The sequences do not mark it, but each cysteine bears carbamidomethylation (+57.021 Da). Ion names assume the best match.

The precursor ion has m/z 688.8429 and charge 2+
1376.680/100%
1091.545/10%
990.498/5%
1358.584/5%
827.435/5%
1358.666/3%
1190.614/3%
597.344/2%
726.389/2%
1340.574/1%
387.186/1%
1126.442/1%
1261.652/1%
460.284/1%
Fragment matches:
387.186 → b(4)
460.284 → y(3)
597.344 → y(4)
726.389 → y(5)
827.435 → y(6)
990.498 → y(7)
1091.545 → y(8)
1190.614 → y(9)
1261.652 → y(10)
1376.680 → p
Ranked matches:
- DAVTYTEHAK[hydroxyisobutyryl]R, good
Calculated monoisotopic mass: 1375.6732 Da
Intensity explained: 92%
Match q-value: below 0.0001
Order taken from the database: A9-R11

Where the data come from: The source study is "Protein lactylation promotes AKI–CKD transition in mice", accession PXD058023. The sample analysed here came from Mus musculus. Kidney tissue ground in liquid nitrogen and lysed in 8 M urea with deacetylase inhibitors (NAM, TSA). Proteins reduced with DTT, alkylated with iodoacetamide and digested with trypsin. Lactyl-lysine peptides enriched, analysed by LC-MS/MS on a timsTOF Pro. Sample conditions: material: kidney. Digestion: trypsin. MS instrument: timsTOF Pro. Fragments with a clear isotope pattern were recalculated as singly charged ions.